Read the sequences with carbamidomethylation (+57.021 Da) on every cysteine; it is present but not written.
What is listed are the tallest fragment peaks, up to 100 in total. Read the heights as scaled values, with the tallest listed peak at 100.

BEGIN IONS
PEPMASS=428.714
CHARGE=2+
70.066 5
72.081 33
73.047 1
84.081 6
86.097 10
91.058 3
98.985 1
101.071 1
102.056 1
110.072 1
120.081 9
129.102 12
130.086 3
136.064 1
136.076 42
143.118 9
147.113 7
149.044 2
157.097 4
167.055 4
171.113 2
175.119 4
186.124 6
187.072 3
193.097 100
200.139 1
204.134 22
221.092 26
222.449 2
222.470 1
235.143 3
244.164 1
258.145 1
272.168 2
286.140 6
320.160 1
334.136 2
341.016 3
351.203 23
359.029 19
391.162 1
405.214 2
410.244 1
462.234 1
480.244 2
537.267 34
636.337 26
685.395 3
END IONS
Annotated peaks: y(1) +K 147.113, y(2) +G 204.134, y(3) +F 351.203, y(4) +E 480.244, y(5) +G 537.267, y(6) +V 636.337, b(2) +GY 221.092, b(3) +V 320.160, y(1)-H2O 129.102, y(1)-NH3 130.086, y(2)-H2O 186.124, y(4)-H2O 462.234, a(2) 193.097, internal VG 157.097, internal GE 187.072, internal VGE 286.140, internal GEFG 391.162, immonium V 72.081, immonium K-NH3 84.081, immonium E 102.056, immonium F 120.081, immonium Y 136.076
Possible peptides:
- GYVGEFGK	0.99
Bonds covered: 6 of 7; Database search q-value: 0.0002; Measured neutral mass: 855.413 Da; Specificity: one end was not made by the enzyme; Order not shown by the fragments: G1-Y2

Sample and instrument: The sample is from Verticillium dahliae JR2. Experimental condition: strain: JR2; material: mycelium; medium: simulated xylem medium; time: 2 days; extract: GFP pull-down eluate. enzyme=trypsin. The spectra were recorded on Q Exactive HF. Peaks come from MaxQuant's processed lists, in which most multiply charged fragments are given as 1+.